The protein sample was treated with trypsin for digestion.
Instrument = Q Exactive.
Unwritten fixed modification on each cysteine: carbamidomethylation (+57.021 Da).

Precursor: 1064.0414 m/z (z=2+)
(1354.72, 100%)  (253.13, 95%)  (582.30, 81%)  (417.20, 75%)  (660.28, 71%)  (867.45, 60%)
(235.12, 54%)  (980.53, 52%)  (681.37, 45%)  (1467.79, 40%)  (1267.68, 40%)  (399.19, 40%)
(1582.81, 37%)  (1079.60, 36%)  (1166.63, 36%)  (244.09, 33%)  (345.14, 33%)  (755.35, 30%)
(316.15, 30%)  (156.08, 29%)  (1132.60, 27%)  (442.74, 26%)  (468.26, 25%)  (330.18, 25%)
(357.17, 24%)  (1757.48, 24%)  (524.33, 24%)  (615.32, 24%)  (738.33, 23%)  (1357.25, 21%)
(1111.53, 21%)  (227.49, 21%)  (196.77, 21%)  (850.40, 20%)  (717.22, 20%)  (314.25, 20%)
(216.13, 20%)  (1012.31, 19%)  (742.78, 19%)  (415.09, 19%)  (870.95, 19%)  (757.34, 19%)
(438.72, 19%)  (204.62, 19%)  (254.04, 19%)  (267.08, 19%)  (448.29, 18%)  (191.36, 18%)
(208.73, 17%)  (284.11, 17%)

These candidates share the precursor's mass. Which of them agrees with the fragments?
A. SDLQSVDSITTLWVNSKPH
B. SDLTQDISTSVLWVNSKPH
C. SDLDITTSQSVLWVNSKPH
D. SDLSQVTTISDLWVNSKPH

B, which is SDLTQDISTSVLWVNSKPH. Matched b and y ions by option: 8 for A, 16 for B, 10 for C and 8 for D.

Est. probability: 99%
Matched peaks:
  156.08 y_1
  216.13 SK internal
  235.12 y_2-H2O
  244.09 QD internal
  253.13 y_2
  316.15 b_3
  330.18 NSK internal
  345.14 TQD internal
  357.17 QDI internal
  399.19 b_4-H2O
  417.20 b_4
  468.26 y_4
  582.30 y_5
  660.28 b_6
  681.37 y_6
  755.35 b_7-H2O
  867.45 y_7
  980.53 y_8
  1079.60 y_9
  1166.63 y_10
  1267.68 y_11
  1354.72 y_12
  1467.79 y_13
  1582.81 y_14